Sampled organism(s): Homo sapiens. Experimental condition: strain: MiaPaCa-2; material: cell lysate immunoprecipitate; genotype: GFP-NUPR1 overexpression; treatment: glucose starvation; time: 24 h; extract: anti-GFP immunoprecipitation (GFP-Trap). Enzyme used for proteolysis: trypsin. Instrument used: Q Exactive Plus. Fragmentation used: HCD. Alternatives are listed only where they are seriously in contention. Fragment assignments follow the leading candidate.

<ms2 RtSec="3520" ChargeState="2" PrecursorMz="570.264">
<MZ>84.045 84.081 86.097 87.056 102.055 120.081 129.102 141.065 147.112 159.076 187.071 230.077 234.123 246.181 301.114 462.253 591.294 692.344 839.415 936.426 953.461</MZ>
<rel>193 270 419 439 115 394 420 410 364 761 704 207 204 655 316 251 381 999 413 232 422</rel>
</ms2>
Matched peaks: 84.045: imm E-H2O, 84.081: imm K-NH3, 87.056: imm N, 102.055: imm E, 120.081: imm F, 129.102: y1-H2O, 147.112: y1, 159.076: a2, 187.071: b2, 246.181: y2, 301.114: b3, 462.253: y4, 591.294: y5, 692.344: y6, 839.415: y7, 936.426: y8-NH3, 953.461: y8
Proposed peptide: GENFTETDVK (confident, 99%)
Elemental formula: C48H74N12O20; Theoretical neutral mass: 1138.5142 Da; Cleavages seen: 7 of 9; Protein match: Major prion protein (PRNP, P04156); Precursor neutral mass: 1138.513 Da; Stretches of unproven order: G1-E2, T7-D8